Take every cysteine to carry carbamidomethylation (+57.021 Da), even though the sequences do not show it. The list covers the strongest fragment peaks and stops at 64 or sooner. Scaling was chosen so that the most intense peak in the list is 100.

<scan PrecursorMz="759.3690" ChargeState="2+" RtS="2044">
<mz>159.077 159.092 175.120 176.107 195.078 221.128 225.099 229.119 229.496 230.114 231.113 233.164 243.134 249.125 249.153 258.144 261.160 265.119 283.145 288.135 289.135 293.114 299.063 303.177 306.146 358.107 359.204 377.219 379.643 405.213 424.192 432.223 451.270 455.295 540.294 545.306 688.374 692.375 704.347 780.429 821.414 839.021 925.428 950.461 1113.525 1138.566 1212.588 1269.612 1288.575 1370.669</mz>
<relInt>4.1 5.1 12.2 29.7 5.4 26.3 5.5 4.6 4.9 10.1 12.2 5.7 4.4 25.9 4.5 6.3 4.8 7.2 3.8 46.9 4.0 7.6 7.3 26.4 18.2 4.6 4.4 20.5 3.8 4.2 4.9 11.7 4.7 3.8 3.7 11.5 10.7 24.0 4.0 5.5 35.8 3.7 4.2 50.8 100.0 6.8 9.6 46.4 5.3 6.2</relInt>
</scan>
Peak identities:
ion	m/z
internal-TG	159.077
y1	175.120
a2	221.128
b2-H2O	231.113
internal-FI-CO	233.164
internal-IE	243.134
b2	249.125
internal-TGV	258.144
internal-FI	261.160
internal-YE-CO	265.119
b3-H2O	288.135
internal-YE	293.114
y3	303.177
b3	306.146
a4	377.219
b4	405.213
y4	432.223
y5	545.306
y6	692.375
y7	821.414
y8	950.461
y9	1113.525
y10	1212.588
y11	1269.612
y12	1370.669
Ranked matches: {"FTGVYEEFIEGAR": "almost certain"}
Modified residues: none | Calculated monoisotopic mass: 1516.7198 Da | Mass error: +2.4 ppm | Explained intensity: 77% | Backbone bonds with an ion: 11 of 12 | Peptide ends: one end was not made by the enzyme | Order taken from the database: G11-A12

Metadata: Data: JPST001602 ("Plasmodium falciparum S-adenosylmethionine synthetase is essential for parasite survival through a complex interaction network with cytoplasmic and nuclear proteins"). The sample: organism: Plasmodium falciparum; strain: NF54; extract: streptavidin pull-down of biotinylated proteins; method: nanoLC-MS/MS Orbitrap Exploris 480 DDA positive mode. The peptides result from digestion with trypsin. Fragmentation = HCD.